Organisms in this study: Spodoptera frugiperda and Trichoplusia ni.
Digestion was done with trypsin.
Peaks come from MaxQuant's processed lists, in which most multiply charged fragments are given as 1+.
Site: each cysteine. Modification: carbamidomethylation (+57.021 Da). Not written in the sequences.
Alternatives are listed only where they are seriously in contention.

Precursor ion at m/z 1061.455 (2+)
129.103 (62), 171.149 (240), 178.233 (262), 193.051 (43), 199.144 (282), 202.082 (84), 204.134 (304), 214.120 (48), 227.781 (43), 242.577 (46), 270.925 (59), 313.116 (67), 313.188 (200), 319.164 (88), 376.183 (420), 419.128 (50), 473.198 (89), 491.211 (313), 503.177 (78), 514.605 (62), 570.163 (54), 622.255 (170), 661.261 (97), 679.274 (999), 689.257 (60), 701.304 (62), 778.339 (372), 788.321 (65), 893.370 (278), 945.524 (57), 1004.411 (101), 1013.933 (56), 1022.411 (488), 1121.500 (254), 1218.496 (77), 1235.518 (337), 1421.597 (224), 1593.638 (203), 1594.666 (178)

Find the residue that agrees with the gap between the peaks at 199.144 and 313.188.
The gap equals 114.044 and corresponds to asparagine (N), which has a residue mass of 114.043.

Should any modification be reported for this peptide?
Yes. Present: deamidation on N18.

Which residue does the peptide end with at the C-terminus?
Lysine, symbol K.

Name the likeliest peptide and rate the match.
VVNSEGDWNVEDVGMDGN(+0.98)GK (0.99)

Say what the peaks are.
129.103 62 y1-H2O
171.149 240 a2
178.233 262 n/a
193.051 43 n/a
199.144 282 b2
202.082 84 int(NS)
204.134 304 y2
214.120 48 int(VN)
227.781 43 n/a
242.577 46 n/a
270.925 59 n/a
313.116 67 n/a
313.188 200 b3
319.164 88 y3
376.183 420 y4
419.128 50 n/a
473.198 89 y5-H2O
491.211 313 y5
503.177 78 n/a
514.605 62 n/a
570.163 54 n/a
622.255 170 y6
661.261 97 y7-H2O
679.274 999 y7
689.257 60 n/a
701.304 62 b7
778.339 372 y8
788.321 65 y15-H2O^2+
893.370 278 y9
945.524 57 n/a
1004.411 101 y10-H2O
1013.933 56 n/a
1022.411 488 y10
1121.500 254 y11
1218.496 77 y12-NH3
1235.518 337 y12
1421.597 224 y13
1593.638 203 y15
1594.666 178 n/a

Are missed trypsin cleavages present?
The peptide contains none.

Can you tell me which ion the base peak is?
The peak at m/z 679.274 is y7: the last 7 residues (GMDGNGK), charge 1+.

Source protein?
Myb-like protein W (LOC113493829, A0A7E5VHD0, Trichoplusia ni), residues 157 to 176.